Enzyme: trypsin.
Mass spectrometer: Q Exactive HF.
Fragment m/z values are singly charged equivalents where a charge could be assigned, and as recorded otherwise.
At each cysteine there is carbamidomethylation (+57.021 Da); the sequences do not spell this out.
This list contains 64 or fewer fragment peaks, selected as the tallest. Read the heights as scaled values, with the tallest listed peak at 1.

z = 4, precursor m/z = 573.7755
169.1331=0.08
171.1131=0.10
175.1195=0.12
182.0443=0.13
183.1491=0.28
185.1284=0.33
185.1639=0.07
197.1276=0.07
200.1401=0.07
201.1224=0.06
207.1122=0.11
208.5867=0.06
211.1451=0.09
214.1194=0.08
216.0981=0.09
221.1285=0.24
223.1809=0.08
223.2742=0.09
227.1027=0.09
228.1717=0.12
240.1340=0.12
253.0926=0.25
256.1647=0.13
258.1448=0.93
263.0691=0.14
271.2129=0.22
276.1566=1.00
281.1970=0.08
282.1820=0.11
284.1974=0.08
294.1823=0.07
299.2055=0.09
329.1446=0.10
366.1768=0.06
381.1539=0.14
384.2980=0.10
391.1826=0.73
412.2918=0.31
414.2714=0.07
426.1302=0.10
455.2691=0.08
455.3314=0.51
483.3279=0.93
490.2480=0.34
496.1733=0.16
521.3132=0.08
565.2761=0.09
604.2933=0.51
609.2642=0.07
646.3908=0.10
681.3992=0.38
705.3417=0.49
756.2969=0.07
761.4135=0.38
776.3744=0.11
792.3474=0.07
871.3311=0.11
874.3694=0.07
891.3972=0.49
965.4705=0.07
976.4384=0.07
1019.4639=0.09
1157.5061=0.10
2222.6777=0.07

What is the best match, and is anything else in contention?
KVALAYDM[Oxidation]IDHQDATNVDEK
Conf.: 99%

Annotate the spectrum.
171.1131 -> internal VA | 185.1284 -> internal AL | 211.1451 -> b2-NH3 | 214.1194 -> internal NV | 216.0981 -> internal TN | 228.1717 -> b2 | 253.0926 -> internal DH | 256.1647 -> internal ALA | 258.1448 -> y2-H2O | 263.0691 -> internal DM[Oxidation] | 271.2129 -> a3 | 276.1566 -> y2 | 281.1970 -> b3-H2O | 282.1820 -> b3-NH3 | 284.1974 -> internal VAL | 299.2055 -> b3 | 329.1446 -> internal NVD | 366.1768 -> internal IDH | 381.1539 -> internal DHQ | 384.2980 -> a4 | 391.1826 -> y3 | 412.2918 -> b4 | 426.1302 -> internal YDM[Oxidation] | 455.3314 -> a5 | 483.3279 -> b5 | 490.2480 -> y4 | 604.2933 -> y5 | 646.3908 -> b6 | 705.3417 -> y6 | 761.4135 -> b7 | 776.3744 -> y7 | 874.3694 -> y8-NH3 | 891.3972 -> y8 | 1019.4639 -> y9

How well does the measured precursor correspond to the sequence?
-0.5 ppm, based on a calculated m/z of 573.7758.

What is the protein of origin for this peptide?
Thioredoxin domain-containing protein (BJF96_g930, A0A2J8EDF3), residues 109 to 128.

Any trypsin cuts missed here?
The count is 1, after K1.